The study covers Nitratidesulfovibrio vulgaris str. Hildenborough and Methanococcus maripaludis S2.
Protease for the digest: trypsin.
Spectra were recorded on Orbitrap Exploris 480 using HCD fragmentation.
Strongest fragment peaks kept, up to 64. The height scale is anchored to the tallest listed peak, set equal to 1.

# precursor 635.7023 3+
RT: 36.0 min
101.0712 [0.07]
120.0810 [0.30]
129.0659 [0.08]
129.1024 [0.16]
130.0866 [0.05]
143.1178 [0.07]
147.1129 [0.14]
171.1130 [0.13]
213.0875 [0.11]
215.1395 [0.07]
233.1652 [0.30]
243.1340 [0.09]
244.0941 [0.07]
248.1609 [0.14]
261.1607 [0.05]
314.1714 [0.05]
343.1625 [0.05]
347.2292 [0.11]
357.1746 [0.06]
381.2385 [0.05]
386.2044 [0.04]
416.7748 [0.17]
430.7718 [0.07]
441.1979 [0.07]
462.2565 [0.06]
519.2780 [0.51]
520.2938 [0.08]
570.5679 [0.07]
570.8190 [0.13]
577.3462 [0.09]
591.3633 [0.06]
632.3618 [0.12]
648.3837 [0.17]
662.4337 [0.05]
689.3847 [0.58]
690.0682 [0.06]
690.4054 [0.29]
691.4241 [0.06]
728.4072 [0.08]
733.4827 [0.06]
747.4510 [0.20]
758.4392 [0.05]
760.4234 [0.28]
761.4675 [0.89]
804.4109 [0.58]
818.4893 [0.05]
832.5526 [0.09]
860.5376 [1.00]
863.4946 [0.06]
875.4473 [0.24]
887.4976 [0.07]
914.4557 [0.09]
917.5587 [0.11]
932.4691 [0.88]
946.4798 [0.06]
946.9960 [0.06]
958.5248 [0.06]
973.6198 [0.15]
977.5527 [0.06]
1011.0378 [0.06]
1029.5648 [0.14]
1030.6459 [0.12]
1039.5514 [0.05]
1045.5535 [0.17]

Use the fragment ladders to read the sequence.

The neutral mass is 1904.085 Da for the 3+ precursor at m/z 635.7023.

y-ion ladder, read starting at the C-terminus, from H2O plus a proton (19.018):
y1 147.1129: +128.0951 = K
y2 248.1609: +101.0480 = T
y3 347.2292: +99.0683 = V
y4 462.2565: +115.0273 = D
y5 519.2780: +57.0215 = G
y6 632.3618: +113.0838 = L/I
y7 689.3847: +57.0229 = G
y8 804.4109: +115.0262 = D
y9 875.4473: +71.0364 = A
y10 932.4691: +57.0218 = G
y11 1045.5535: +113.0844 = L/I
The last y ion falls 859.54 short of MH+, which corresponds to an unassigned stretch

b ions: N-terminus first, starting mass one proton (1.007):
b2 171.1130: +170.1057 = a gap that could be A + V, or G + L/I
b ion 577.3462: +406.2332 = an unassigned stretch
b ion 761.4675: +184.1213 = a gap that could be A + L/I
b ion 860.5376: +99.0701 = V
b ion 973.6198: +113.0822 = L/I
b ion 1030.6459: +57.0261 = G

These singly charged ions give only part of the sequence: <gap 170.1057><gap 406.2332><gap 184.1213>VLGADGLGDVTK. Any L could be I.

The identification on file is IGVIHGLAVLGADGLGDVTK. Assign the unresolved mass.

Gap 170.1057 -> IG (170.106)
Gap 406.2332 -> VIHG (406.233)
Gap 184.1213 -> LA (184.121)
Peptide mass: 1904.073 Da (calculated).

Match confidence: 98%
What each peak is:
m/z 147.11: y1+
m/z 248.16: y2+
m/z 347.23: y3+
m/z 462.26: y4+
m/z 519.28: y5+
m/z 632.36: y6+
m/z 689.38: y7+
m/z 804.41: y8+
m/z 875.45: y9+
m/z 932.47: y10+
m/z 1045.55: y11+
m/z 171.11: b2+
m/z 577.35: b6+
m/z 761.47: b8+
m/z 381.24: b8++
m/z 860.54: b9+
m/z 430.77: b9++
m/z 973.62: b10+
m/z 1030.65: b11+
m/z 129.10: y1-H2O+
m/z 130.09: y1-NH3+
m/z 914.46: y10-H2O+
m/z 887.50: y19-H2O++
m/z 143.12: a2+
m/z 101.07: internal-GA-CO
m/z 129.07: internal-GA
m/z 244.09: internal-GAD
m/z 343.16: internal-DGLG
m/z 357.17: internal-LGAD